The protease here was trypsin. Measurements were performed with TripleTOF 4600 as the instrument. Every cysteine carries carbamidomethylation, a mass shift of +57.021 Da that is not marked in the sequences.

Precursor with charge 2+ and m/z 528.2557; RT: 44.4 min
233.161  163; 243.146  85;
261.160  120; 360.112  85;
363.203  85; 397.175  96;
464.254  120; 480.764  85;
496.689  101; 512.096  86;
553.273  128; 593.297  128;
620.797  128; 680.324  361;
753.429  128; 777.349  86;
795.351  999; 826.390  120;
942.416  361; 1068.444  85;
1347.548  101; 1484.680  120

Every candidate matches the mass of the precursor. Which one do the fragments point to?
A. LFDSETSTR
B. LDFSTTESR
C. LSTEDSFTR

Selected: A, LFDSETSTR.

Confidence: 99%
Interpreted peaks:
a2	233.16
b2-H2O	243.15
b2	261.16
y3	363.20
y4	464.25
y5	593.30
y6	680.32
y7-H2O	777.35
y7	795.35
y8	942.42